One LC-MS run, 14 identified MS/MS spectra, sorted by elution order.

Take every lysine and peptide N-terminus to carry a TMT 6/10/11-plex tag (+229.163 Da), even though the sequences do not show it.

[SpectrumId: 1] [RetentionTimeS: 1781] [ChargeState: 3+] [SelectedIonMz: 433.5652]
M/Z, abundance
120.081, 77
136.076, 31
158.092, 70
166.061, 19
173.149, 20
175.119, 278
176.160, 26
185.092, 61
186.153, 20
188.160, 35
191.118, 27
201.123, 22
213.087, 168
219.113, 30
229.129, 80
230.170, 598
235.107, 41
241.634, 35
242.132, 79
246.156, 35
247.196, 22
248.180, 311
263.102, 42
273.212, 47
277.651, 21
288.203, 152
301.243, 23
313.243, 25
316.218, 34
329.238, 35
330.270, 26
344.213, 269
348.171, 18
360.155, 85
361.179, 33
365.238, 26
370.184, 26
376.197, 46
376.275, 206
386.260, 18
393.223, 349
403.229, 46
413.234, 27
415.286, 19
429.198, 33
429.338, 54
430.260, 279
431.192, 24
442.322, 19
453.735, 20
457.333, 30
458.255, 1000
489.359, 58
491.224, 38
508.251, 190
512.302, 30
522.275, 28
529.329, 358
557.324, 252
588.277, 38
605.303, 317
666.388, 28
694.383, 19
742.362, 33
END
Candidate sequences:
1) NNVHPDFAR	secure
Backbone bonds with an ion: 8 of 8
Protein: LD01482p (Elmod, Q9VI65)
Neutral mass: 1297.674 Da
Annotated peaks:
175.119,y1
246.156,y2
393.223,y3
508.251,y4
605.303,y5
742.362,y6
344.213,b1
458.255,b2
557.324,b3
694.383,b4
453.735,b6^2
158.092,y1-NH3
229.129,y2-NH3
376.197,y3-NH3
491.224,y4-NH3
588.277,y5-NH3
316.218,a1
430.260,a2
529.329,a3
666.388,a4
185.092,internal PD-CO
191.118,internal FA-CO
213.087,internal PD
219.113,internal FA
235.107,internal DF-CO
263.102,internal DF
360.155,internal PDF
431.192,internal PDFA
120.081,imm. F
230.170,intact tag

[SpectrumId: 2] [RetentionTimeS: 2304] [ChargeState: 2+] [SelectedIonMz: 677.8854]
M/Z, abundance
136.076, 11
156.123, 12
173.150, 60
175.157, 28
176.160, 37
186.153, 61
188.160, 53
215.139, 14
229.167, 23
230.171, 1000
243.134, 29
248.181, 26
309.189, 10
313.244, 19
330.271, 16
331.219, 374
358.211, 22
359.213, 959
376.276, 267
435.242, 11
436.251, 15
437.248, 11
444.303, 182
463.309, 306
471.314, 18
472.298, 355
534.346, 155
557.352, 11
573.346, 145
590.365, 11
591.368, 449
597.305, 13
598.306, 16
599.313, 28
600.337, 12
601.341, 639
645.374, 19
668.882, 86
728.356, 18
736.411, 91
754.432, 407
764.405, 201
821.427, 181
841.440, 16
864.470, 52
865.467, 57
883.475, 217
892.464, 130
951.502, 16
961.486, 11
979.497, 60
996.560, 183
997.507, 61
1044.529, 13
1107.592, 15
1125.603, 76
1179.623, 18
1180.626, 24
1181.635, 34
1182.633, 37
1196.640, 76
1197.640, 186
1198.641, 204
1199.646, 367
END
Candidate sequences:
1) EIEYGASK	secure
Backbone bonds with an ion: 7 of 7
Protein: Cuticular protein 97Eb (Cpr97Eb, Q9VB81)
Neutral mass: 1353.756 Da
Annotated peaks:
376.276,y1
463.309,y2
534.346,y3
591.368,y4
754.432,y5
883.475,y6
996.560,y7
359.213,b1
472.298,b2
601.341,b3
764.405,b4
821.427,b5
892.464,b6
979.497,b7
865.467,y6-H2O
961.486,b7-H2O
331.219,a1
444.303,a2
573.346,a3
736.411,a4
864.470,a6
951.502,a7
668.882,parent-H2O^2
215.139,internal IE-CO
243.134,internal IE
136.076,imm. Y
230.171,intact tag

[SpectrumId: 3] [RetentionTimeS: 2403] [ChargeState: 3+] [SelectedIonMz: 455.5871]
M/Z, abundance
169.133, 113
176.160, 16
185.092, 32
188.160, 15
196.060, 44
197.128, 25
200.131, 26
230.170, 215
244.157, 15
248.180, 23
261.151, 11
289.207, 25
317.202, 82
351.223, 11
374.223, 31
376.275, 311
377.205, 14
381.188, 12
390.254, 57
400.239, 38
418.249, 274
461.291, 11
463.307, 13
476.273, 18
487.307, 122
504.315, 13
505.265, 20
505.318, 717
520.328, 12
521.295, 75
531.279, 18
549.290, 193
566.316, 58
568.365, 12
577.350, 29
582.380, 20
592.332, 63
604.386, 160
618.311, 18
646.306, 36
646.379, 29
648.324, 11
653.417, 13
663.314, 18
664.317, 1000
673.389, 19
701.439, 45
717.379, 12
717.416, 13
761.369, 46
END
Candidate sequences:
1) STMDPVEK	secure
Backbone bonds with an ion: 7 of 7
Protein: Heat shock 70 kDa protein cognate 4 (Hsc70-4, P11147)
Neutral mass: 1363.739 Da
Annotated peaks:
376.275,y1
505.318,y2
604.386,y3
701.439,y4
351.223,y4^2
317.202,b1
418.249,b2
549.290,b3
664.317,b4
761.369,b5
487.307,y2-H2O
244.157,y2-H2O^2
400.239,b2-H2O
531.279,b3-H2O
646.306,b4-H2O
289.207,a1
390.254,a2
521.295,a3
169.133,internal PV-CO
197.128,internal PV
230.170,intact tag

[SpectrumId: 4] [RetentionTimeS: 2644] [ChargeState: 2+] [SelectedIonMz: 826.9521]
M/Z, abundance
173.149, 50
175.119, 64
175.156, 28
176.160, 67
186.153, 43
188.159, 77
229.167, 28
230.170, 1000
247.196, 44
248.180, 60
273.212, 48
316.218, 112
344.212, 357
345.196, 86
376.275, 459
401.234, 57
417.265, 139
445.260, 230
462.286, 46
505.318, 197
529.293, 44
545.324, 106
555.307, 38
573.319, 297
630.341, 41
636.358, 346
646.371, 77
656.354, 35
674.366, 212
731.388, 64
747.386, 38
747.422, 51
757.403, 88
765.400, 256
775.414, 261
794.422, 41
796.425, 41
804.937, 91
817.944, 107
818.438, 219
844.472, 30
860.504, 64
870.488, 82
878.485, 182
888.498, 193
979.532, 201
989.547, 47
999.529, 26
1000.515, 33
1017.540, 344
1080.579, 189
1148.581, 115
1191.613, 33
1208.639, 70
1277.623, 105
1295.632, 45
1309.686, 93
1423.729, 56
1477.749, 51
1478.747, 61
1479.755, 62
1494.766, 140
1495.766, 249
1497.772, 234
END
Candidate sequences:
1) NTQTTLEMEK	secure
Backbone bonds with an ion: 9 of 9
Protein: Exocyst complex component 1 (Sec3, Q9VVG4)
Neutral mass: 1651.890 Da
Annotated peaks:
376.275,y1
505.318,y2
636.358,y3
765.400,y4
878.485,y5
979.532,y6
1080.579,y7
1208.639,y8
1309.686,y9
344.212,b1
445.260,b2
573.319,b3
674.366,b4
775.414,b5
888.498,b6
1017.540,b7
1148.581,b8
1277.623,b9
747.386,y4-H2O
1191.613,y8-NH3
555.307,b3-H2O
656.354,b4-H2O
757.403,b5-H2O
870.488,b6-H2O
999.529,b7-H2O
1000.515,b7-NH3
316.218,a1
417.265,a2
545.324,a3
646.371,a4
747.422,a5
860.504,a6
989.547,a7
817.944,parent-H2O^2
818.438,parent-NH3^2
230.170,intact tag

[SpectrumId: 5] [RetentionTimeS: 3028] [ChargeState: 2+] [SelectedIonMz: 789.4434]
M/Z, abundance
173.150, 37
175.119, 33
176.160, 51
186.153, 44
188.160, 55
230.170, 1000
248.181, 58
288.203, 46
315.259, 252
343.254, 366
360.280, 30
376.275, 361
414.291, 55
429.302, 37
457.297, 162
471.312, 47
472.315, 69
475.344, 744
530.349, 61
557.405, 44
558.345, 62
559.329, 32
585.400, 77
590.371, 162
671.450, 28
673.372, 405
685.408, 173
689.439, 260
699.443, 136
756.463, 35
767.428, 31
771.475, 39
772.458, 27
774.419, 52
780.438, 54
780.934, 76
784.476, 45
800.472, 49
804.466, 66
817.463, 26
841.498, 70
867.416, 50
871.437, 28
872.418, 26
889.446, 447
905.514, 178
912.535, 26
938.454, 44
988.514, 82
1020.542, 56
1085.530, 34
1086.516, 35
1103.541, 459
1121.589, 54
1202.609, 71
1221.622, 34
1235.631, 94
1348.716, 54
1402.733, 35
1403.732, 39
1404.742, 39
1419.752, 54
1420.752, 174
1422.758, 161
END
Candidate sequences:
1) LNTDTDVDVK	secure
Backbone bonds with an ion: 9 of 9
Protein: Serine/threonine-protein phosphatase PP2A 65 kDa regulatory subunit (Pp2A-29B, P36179)
Neutral mass: 1576.872 Da
Annotated peaks:
376.275,y1
475.344,y2
590.371,y3
689.439,y4
804.466,y5
905.514,y6
1020.542,y7
1121.589,y8
1235.631,y9
343.254,b1
457.297,b2
558.345,b3
673.372,b4
774.419,b5
889.446,b6
988.514,b7
1103.541,b8
1202.609,b9
871.437,b6-H2O
872.418,b6-NH3
1085.530,b8-H2O
1086.516,b8-NH3
315.259,a1
429.302,a2
530.349,a3
780.438,parent-H2O^2
780.934,parent-NH3^2
230.170,intact tag

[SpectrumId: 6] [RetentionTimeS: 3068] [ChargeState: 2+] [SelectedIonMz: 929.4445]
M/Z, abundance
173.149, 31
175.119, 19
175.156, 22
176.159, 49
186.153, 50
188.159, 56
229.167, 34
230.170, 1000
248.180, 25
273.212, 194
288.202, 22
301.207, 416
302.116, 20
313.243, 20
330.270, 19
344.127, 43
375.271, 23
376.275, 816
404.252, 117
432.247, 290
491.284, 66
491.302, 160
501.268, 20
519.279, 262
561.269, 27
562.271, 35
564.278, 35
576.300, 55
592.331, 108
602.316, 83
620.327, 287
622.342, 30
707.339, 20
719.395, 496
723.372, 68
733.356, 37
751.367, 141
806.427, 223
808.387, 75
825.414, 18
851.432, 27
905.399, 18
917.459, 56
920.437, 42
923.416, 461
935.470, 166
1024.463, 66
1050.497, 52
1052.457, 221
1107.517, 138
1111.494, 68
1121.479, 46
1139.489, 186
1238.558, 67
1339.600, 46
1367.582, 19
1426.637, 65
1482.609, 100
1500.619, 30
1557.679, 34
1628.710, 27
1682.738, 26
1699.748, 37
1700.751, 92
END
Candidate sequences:
1) AMSTMGDESPMDK	secure
Backbone bonds with an ion: 12 of 12
Protein: Microtubule-associated protein futsch (futsch, Q9W596)
Neutral mass: 1856.874 Da
Annotated peaks:
376.275,y1
491.302,y2
622.342,y3
719.395,y4
806.427,y5
935.470,y6
1050.497,y7
1107.517,y8
1238.558,y9
1339.600,y10
1426.637,y11
1557.679,y12
301.207,b1
432.247,b2
519.279,b3
620.327,b4
751.367,b5
808.387,b6
923.416,b7
1052.457,b8
1139.489,b9
1367.582,b11
1482.609,b12
917.459,y6-H2O
501.268,b3-H2O
602.316,b4-H2O
733.356,b5-H2O
905.399,b7-H2O
1121.479,b9-H2O
273.212,a1
404.252,a2
491.284,a3
592.331,a4
723.372,a5
1024.463,a8
1111.494,a9
920.437,parent-H2O^2
344.127,internal PMD
230.170,intact tag

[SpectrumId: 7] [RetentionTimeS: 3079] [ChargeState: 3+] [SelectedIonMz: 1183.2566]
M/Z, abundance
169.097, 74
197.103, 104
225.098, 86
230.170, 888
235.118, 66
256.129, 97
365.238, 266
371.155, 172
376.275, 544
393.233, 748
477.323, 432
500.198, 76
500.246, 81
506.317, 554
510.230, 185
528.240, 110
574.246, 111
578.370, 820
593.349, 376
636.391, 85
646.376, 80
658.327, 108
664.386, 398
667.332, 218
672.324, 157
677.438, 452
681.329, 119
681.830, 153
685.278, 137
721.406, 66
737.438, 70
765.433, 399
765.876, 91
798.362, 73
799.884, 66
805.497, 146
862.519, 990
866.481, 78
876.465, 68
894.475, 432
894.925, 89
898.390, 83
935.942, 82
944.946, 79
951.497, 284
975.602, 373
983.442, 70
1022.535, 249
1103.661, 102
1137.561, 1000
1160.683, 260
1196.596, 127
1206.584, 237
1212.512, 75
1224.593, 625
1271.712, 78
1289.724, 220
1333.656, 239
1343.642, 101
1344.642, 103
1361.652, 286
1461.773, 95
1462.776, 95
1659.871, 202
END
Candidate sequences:
1) YISATEGADSHPASGGGTPTGDEGQIGQVTTK	secure
Backbone bonds with an ion: 23 of 31
Neutral mass: 3546.748 Da
Annotated peaks:
376.275,y1
477.323,y2
578.370,y3
677.438,y4
805.497,y5
862.519,y6
975.602,y7
1103.661,y8
1160.683,y9
1289.724,y10
1461.773,y12
1659.871,y14
393.233,b1
506.317,b2
593.349,b3
664.386,b4
765.433,b5
894.475,b6
951.497,b7
1022.535,b8
1137.561,b9
1224.593,b10
1361.652,b11
681.329,b11^2
944.946,b18^2
1271.712,y10-H2O
646.376,b4-H2O
876.465,b6-H2O
1206.584,b10-H2O
672.324,b11-H2O^2
799.884,b14-H2O^2
935.942,b18-H2O^2
365.238,a1
636.391,a4
737.438,a5
866.481,a6
1196.596,a10
1333.656,a11
169.097,internal PA
197.103,internal SH-CO
225.098,internal SH
235.118,internal HP
256.129,internal PAS
371.155,internal PTGD
500.198,internal PTGDE
230.170,intact tag
681.830,b11^2 13C
1462.776,y12 13C

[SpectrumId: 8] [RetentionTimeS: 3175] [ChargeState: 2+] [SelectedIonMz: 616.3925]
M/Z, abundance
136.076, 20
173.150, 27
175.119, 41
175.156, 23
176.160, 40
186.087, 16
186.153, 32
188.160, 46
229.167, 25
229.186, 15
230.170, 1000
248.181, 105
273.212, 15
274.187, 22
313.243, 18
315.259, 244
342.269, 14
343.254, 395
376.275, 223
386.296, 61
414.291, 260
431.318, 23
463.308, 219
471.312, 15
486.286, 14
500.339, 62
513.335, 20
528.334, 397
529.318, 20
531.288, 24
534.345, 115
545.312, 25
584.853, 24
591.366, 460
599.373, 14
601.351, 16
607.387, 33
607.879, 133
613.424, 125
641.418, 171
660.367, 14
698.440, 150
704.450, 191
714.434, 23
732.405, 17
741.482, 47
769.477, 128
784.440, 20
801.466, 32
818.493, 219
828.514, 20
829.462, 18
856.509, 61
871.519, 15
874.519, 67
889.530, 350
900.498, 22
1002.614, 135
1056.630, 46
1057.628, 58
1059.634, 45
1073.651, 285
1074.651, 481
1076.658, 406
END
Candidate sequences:
1) LANLGASK	secure
Backbone bonds with an ion: 7 of 7
Neutral mass: 1230.770 Da
Annotated peaks:
376.275,y1
463.308,y2
534.345,y3
591.366,y4
704.450,y5
818.493,y6
889.530,y7
343.254,b1
414.291,b2
528.334,b3
641.418,b4
698.440,b5
769.477,b6
856.509,b7
801.466,y6-NH3
871.519,y7-H2O
315.259,a1
386.296,a2
500.339,a3
613.424,a4
741.482,a6
828.514,a7
607.387,parent-H2O^2
607.879,parent-NH3^2
186.087,internal AN
230.170,intact tag

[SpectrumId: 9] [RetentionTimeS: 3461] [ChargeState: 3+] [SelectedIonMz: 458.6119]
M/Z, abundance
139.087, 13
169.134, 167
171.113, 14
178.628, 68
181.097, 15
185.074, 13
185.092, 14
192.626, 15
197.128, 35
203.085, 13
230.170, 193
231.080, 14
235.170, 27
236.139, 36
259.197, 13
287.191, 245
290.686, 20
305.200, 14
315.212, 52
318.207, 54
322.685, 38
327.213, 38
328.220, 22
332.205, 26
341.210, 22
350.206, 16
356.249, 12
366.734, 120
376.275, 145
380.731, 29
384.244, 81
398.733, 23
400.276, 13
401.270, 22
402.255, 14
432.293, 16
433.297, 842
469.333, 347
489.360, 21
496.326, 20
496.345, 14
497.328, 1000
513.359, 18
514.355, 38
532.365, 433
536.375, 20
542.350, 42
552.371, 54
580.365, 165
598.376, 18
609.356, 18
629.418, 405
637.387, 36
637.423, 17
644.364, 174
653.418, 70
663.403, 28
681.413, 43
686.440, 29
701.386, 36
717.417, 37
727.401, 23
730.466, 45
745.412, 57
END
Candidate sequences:
1) GPLM[Oxidation]TPVGK	secure
Backbone bonds with an ion: 8 of 8
Protein: Probable isocitrate dehydrogenase [NAD] subunit alpha, mitochondrial (Idh3a, Q9VWH4)
Neutral mass: 1372.814 Da
Annotated peaks:
376.275,y1
433.297,y2
532.365,y3
629.418,y4
315.212,y4^2
730.466,y5
287.191,b1
384.244,b2
497.328,b3
644.364,b4
745.412,b5
514.355,y3-H2O
580.365,b4-CH4SO
681.413,b5-CH4SO
727.401,b5-H2O
259.197,a1
356.249,a2
469.333,a3
717.417,a5
169.134,internal PV-CO
197.128,internal PV
230.170,intact tag

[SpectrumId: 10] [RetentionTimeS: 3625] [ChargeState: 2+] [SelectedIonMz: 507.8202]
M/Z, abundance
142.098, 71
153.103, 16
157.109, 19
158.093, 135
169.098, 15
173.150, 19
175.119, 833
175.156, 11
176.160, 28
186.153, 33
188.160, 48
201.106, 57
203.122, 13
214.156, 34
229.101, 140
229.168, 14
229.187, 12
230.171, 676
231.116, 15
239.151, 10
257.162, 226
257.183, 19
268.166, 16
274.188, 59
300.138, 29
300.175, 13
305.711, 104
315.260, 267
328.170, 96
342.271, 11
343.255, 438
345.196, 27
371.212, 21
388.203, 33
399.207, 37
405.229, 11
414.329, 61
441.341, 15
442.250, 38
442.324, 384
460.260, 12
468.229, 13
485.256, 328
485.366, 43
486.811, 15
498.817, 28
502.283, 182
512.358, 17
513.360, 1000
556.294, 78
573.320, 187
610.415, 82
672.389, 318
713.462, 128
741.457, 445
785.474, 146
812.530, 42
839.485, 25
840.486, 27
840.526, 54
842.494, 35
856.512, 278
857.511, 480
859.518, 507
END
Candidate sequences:
1) LVAPMVR	secure
Backbone bonds with an ion: 6 of 6
Neutral mass: 1013.626 Da
Annotated peaks:
175.119,y1
274.188,y2
405.229,y3
502.283,y4
573.320,y5
672.389,y6
343.255,b1
442.324,b2
513.360,b3
610.415,b4
741.457,b5
840.526,b6
157.109,y1-H2O
158.093,y1-NH3
257.162,y2-NH3
388.203,y3-NH3
485.256,y4-NH3
556.294,y5-NH3
315.260,a1
414.329,a2
485.366,a3
713.462,a5
812.530,a6
498.817,parent-H2O^2
169.098,internal AP
201.106,internal PM-CO
203.122,internal MV-CO
229.101,internal PM
231.116,internal MV
268.166,internal VAP
300.138,internal APM
328.170,internal PMV
399.207,internal VAPM
230.171,intact tag

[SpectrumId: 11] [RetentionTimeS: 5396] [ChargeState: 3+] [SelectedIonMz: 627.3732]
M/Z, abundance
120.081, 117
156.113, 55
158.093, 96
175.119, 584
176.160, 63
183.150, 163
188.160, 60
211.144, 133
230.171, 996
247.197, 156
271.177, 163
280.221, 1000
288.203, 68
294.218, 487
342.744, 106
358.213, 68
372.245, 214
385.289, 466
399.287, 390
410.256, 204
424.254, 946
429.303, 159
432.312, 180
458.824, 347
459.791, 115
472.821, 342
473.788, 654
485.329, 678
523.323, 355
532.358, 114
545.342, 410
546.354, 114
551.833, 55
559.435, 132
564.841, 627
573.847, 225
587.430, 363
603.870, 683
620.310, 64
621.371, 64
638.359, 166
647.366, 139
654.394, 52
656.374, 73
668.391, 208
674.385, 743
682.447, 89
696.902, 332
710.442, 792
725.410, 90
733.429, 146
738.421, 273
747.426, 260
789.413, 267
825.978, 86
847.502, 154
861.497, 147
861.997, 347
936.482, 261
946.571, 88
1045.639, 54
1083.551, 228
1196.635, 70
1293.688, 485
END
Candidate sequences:
1) KPLFFDEGTVLR	secure
Backbone bonds with an ion: 11 of 11
Neutral mass: 1879.098 Da
Annotated peaks:
175.119,y1
288.203,y2
545.342,y5
674.385,y6
789.413,y7
936.482,y8
1083.551,y9
1196.635,y10
1293.688,y11
587.430,b1
294.218,b1^2
342.744,b2^2
399.287,b3^2
472.821,b4^2
546.354,b5^2
603.870,b6^2
668.391,b7^2
696.902,b8^2
747.426,b9^2
158.093,y1-NH3
271.177,y2-NH3
656.374,y6-H2O
738.421,b9-H2O^2
559.435,a1
621.371,parent-H2O^3
183.150,internal PL-CO
211.144,internal PL
358.213,internal PLF
620.310,internal PLFFD
120.081,imm. F
230.171,intact tag

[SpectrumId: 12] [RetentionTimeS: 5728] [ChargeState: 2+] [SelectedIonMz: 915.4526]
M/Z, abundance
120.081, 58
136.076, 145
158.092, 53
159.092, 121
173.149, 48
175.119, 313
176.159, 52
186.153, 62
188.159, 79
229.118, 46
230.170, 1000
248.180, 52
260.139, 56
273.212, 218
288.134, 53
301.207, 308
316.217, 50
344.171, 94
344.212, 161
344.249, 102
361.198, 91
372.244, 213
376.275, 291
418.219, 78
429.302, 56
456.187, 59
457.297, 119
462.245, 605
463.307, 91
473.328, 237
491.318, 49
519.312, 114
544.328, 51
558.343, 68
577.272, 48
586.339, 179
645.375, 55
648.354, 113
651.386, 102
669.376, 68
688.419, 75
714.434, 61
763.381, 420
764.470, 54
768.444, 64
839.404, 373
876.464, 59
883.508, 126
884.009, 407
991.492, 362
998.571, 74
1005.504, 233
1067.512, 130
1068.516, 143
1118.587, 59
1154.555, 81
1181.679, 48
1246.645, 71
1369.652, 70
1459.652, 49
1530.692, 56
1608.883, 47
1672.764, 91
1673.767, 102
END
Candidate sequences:
1) AAFEDIDYVDTWR	secure
Backbone bonds with an ion: 12 of 12
Protein: AT08919p (Ar7, Q8T492)
Neutral mass: 1828.891 Da
Annotated peaks:
175.119,y1
361.198,y2
462.245,y3
577.272,y4
839.404,y6
1067.512,y8
301.207,b1
372.244,b2
519.312,b3
648.354,b4
763.381,b5
876.464,b6
991.492,b7
1154.555,b8
158.092,y1-NH3
344.171,y2-NH3
273.212,a1
344.249,a2
491.318,a3
229.118,internal DI
260.139,internal TW-CO
288.134,internal TW
120.081,imm. F
136.076,imm. Y
159.092,imm. W
230.170,intact tag
1068.516,y8 13C
Likely interfering peptide: NLEM[Oxidation]VSFLSTSK, charge 2, m/z 915.51; its peaks: y1 376.275, b2 457.297, y2 463.307, b3 586.339, y4 651.386, y5 764.470, y7 998.571

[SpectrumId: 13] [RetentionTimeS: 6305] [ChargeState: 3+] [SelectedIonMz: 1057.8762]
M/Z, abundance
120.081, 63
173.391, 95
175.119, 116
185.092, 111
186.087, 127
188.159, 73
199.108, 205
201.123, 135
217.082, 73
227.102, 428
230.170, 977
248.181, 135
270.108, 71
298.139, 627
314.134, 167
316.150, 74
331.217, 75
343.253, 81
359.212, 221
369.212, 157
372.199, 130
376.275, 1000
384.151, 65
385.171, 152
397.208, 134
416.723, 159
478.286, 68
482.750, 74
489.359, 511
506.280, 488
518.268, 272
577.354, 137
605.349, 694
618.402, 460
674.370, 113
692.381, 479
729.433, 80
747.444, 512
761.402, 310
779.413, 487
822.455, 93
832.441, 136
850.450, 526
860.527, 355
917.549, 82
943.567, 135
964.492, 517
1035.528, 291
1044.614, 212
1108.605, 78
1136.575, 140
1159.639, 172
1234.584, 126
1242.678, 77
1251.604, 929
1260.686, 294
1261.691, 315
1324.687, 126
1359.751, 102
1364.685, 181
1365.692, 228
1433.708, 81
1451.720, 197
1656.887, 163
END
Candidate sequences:
1) EFVSSANATDISPEAVTDTM[Oxidation]LEELK	secure
Backbone bonds with an ion: 19 of 24
Protein: Calbindin-32 (Cbp53E, P41044)
Neutral mass: 3170.607 Da
Annotated peaks:
376.275,y1
489.359,y2
618.402,y3
747.444,y4
860.527,y5
1108.605,y7
1324.687,y9
359.212,b1
506.280,b2
605.349,b3
692.381,b4
779.413,b5
850.450,b6
964.492,b7
1035.528,b8
1136.575,b9
1251.604,b10
1364.685,b11
1451.720,b12
729.433,y4-H2O
943.567,y6-CH4SO
1044.614,y7-CH4SO
1159.639,y8-CH4SO
1260.686,y9-CH4SO
1359.751,y10-CH4SO
1656.887,y13-CH4SO
674.370,b4-H2O
761.402,b5-H2O
832.441,b6-H2O
1234.584,b10-NH3
1433.708,b12-H2O
331.217,a1
478.286,a2
577.354,a3
822.455,a6
185.092,internal SP
186.087,internal AN
199.108,internal PE-CO
201.123,internal IS
217.082,internal TD
227.102,internal PE
298.139,internal PEA
314.134,internal SPE
316.150,internal DIS
385.171,internal SPEA
397.208,internal PEAV
120.081,imm. F
230.170,intact tag
1261.691,y9-CH4SO 13C
1365.692,b11 13C

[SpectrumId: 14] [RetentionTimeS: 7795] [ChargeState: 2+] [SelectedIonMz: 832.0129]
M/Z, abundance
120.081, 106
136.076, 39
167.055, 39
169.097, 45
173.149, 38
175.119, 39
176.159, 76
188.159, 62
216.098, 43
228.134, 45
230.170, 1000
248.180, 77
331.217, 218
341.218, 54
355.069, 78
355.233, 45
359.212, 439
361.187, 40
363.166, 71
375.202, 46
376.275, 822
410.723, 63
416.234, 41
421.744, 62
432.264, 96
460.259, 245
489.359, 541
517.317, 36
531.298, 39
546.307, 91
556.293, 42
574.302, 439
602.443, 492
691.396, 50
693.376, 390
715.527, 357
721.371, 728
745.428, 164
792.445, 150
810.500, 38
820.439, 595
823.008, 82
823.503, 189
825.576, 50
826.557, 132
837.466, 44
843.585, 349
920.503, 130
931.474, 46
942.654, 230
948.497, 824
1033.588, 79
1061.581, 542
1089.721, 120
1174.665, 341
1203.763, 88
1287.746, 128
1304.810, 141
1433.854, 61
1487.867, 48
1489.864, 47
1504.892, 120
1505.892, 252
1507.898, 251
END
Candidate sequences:
1) ETNFVQLLLK	secure
Backbone bonds with an ion: 9 of 9
Neutral mass: 1662.011 Da
Annotated peaks:
376.275,y1
489.359,y2
602.443,y3
715.527,y4
843.585,y5
942.654,y6
1089.721,y7
1203.763,y8
1304.810,y9
359.212,b1
460.259,b2
574.302,b3
721.371,b4
820.439,b5
948.497,b6
1061.581,b7
1174.665,b8
1287.746,b9
826.557,y5-NH3
556.293,b3-H2O
931.474,b6-NH3
331.217,a1
432.264,a2
546.307,a3
693.376,a4
792.445,a5
920.503,a6
1033.588,a7
823.008,parent-H2O^2
823.503,parent-NH3^2
216.098,internal TN
228.134,internal VQ
341.218,internal VQL
355.233,internal QLL
361.187,internal NFV
363.166,internal TNF
375.202,internal FVQ
120.081,imm. F
230.170,intact tag

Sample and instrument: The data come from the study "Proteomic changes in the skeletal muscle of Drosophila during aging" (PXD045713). Biological source: Drosophila melanogaster. The study asks how the skeletal muscle proteome of Drosophila changes with age, as part of work on the ubiquitin-conjugating enzyme UBE2D/eff in proteostasis. Thoraces from young (1-week) and old (8-week) male w1118 flies (5 biological replicates each) were TMT-labelled, pooled and fractionated, so every run holds all samples. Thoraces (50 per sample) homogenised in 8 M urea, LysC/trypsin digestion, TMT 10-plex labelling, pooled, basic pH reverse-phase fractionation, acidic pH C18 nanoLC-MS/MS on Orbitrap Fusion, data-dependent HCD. Experimental condition: run type: fraction series; strain: w1118; material: thorax (skeletal muscle), male; mixed conditions: age 1 week and 8 weeks; fraction: 9. The digest was prepared with trypsin. Spectra were acquired by HCD fragmentation; the instrument was Orbitrap Fusion.